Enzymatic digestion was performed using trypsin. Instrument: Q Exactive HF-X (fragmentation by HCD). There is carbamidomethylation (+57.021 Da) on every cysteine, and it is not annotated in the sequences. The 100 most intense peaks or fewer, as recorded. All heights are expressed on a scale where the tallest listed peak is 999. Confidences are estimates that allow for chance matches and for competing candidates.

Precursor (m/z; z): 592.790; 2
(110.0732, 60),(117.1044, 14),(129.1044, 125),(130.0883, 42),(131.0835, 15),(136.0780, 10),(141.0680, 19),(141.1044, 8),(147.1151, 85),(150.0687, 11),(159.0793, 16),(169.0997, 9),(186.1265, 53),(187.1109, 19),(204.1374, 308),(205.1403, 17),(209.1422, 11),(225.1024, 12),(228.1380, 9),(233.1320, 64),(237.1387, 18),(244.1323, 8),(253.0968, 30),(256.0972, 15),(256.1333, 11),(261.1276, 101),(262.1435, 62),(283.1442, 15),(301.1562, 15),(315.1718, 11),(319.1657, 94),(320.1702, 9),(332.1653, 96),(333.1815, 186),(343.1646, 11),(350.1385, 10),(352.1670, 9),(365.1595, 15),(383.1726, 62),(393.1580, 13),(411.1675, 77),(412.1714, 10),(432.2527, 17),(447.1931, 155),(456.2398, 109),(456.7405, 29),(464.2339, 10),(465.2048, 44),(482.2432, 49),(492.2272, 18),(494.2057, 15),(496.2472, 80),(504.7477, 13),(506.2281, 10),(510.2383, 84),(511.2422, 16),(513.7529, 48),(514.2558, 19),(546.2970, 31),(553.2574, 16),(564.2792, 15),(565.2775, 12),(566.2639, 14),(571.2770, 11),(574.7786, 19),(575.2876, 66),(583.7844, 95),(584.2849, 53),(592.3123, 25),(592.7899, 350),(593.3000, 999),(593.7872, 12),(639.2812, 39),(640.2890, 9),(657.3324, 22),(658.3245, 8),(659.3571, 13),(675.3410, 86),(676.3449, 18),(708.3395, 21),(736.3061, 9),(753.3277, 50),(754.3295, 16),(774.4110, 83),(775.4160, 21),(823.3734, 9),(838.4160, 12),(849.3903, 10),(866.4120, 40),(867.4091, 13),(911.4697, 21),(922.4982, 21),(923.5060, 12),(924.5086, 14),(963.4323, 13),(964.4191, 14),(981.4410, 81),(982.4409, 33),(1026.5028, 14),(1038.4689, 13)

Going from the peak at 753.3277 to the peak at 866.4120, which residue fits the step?
A difference of 113.0843 is observed; it matches leucine or isoleucine (L/I), residue mass 113.0841.

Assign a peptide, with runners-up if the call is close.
{"GTDHVENIDGK": 0.99}

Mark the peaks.
p^2: 592.7899
y2: 204.1374
y1-H2O: 129.1044
y8^2: 456.2398
p-H2O^2: 583.7844
y3: 319.1657
y6: 675.3410
y1: 147.1151
b5: 510.2383
y7: 774.4110
b9: 981.4410
b4: 411.1675
a4: 383.1726
imm(H): 110.0732
y2-H2O: 186.1265
p-H2O^2 isotope: 584.2849
b7: 753.3277
a5: 482.2432
y9^2: 513.7529
y1-NH3: 130.0883
b8: 866.4120
b6: 639.2812
b9 isotope: 982.4409
y5: 546.2970
DH internal: 253.0968
y8^2 isotope: 456.7405
y6-H2O: 657.3324
y7 isotope: 775.4160
y8: 911.4697
b2-H2O: 141.0680
y2-NH3: 187.1109
y9^2 isotope: 514.2558
y6 isotope: 676.3449
b5-H2O: 492.2272
HV internal: 237.1387
y4: 432.2527
y2 isotope: 205.1403
b5 isotope: 511.2422
b2: 159.0793
b7 isotope: 754.3295
y3-H2O: 301.1562
a2: 131.0835
b3-H2O: 256.0972
y10^2: 564.2792
b9-NH3: 964.4191
y9: 1026.5028
y9-H2O^2: 504.7477
b9-H2O: 963.4323
b8 isotope: 867.4091
b4-H2O: 393.1580
b10: 1038.4689
DH-CO internal: 225.1024
a8: 838.4160
VEN internal: 343.1646
HV-CO internal: 209.1422
b4 isotope: 412.1714
b8-NH3: 849.3903
DHV internal: 352.1670
y3 isotope: 320.1702
b6 isotope: 640.2890
NI internal: 228.1380
b7-NH3: 736.3061

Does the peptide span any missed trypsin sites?
None present.